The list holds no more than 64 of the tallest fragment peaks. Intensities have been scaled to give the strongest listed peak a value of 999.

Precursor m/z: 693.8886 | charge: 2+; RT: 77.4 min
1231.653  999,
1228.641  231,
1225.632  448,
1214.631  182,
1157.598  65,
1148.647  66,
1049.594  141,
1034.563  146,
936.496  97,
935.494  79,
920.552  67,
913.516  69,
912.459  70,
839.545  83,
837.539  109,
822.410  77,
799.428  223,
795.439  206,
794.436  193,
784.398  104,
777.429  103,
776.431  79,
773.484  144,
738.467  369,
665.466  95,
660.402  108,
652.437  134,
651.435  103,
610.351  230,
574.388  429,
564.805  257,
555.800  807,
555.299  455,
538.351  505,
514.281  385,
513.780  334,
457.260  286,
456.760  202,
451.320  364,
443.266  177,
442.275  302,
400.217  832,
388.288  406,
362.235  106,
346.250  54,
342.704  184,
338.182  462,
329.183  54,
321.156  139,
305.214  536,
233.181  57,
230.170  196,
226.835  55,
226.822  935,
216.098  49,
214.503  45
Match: (tmtpro)-GIQGLFEYR (0.90)
PTMs: a TMTpro tag on the N-terminus
Formula: C58[13C]7H100N14[15N]2O17
Precursor mass error: -0.1 ppm
Matched intensity: 14%
Cleavages seen: 7 of 8
Protein match: AgmX/PglI C-terminal domain-containing protein (Bd1476, Q6MMZ3)
Residues: 46-54
Labelled peaks:
305.214 → intact tag
338.182 → y(2)
773.484 → b(5)
1049.594 → b(7)
321.156 → y(2)-NH3
660.402 → b(4)
362.235 → b(1)
784.398 → y(6)
912.459 → y(7)
920.552 → b(6)
Likely interfering peptide: (tmtpro)-HLEDLNTLVSLSK(tmtpro), charge 3, m/z 693.08; its peaks: y(1) 451.320, y(2) 538.351, y(3) 651.435, y(4) 738.467, b(4) 799.428, y(5) 837.539

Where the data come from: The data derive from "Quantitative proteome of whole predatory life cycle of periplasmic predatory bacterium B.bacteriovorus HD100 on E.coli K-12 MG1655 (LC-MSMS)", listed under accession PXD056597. Source organism: Bdellovibrio bacteriovorus HD100. The study measures the proteome of the predatory bacterium Bdellovibrio bacteriovorus HD100 across its whole predatory life cycle on Escherichia coli K-12 MG1655 prey, sampling from 15 min to 7 h after mixing, plus attack-phase predator and prey-only controls. Each biological replicate (five in total) was TMTpro 18-plex labelled with a pooled reference, then fractionated at high pH before LC-MS/MS. Digested with trypsin. Acquisition was done on Orbitrap Fusion Lumos.